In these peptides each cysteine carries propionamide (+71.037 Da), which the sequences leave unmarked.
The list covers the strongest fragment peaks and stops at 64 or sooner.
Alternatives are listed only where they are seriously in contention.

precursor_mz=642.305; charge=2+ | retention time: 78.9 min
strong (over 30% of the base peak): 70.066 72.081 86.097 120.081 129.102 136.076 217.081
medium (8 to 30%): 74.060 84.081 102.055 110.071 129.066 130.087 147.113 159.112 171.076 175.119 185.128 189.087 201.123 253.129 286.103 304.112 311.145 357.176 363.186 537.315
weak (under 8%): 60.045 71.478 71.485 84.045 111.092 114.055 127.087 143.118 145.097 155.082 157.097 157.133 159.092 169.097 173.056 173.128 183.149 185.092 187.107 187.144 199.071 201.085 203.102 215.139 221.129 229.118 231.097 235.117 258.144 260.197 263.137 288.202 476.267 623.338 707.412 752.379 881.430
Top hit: TDSVEEFLSEK, confident
Calculated mass: 1282.5929 Da
Intensity explained: 59%
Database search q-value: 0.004
Source protein: Selenoprotein F (SELENOF, O60613)
Residues: 151-161
Measured neutral mass: 1282.595 Da
Order not shown by the fragments: T1-D2, S9-E10
Fragment matches: 86.097 is immonium L/I, 72.081 is immonium V, 217.081 is b2, 120.081 is immonium F, 129.102 is y1-H2O, 74.060 is a1, 189.087 is a2, 286.103 is b3-H2O, 147.113 is y1, 84.081 is immonium K-NH3, 363.186 is y3, 304.112 is b3, 159.112 is SV-CO internal, 201.123 is LS internal, 102.055 is immonium E, 130.087 is y1-NH3, 187.107 is SV internal, 84.045 is immonium E-H2O, 258.144 is y2-H2O, 60.045 is immonium S, 881.430 is y7, 169.097 is SV-H2O internal, 476.267 is y4, 199.071 is b2-H2O, 173.128 is LS-CO internal, 229.118 is VE internal, 752.379 is y6, 623.338 is y5

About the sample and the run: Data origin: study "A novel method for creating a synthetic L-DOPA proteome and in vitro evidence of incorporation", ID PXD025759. organism=Homo sapiens. Sample conditions: strain: SH-SY5Y; material: cell lysate tryptic digest (pooled, untreated cells); treatment: tyrosinase conversion; dose: tyrosinase:peptide 1:1. Protein cleavage by trypsin. Data acquired on Q Exactive.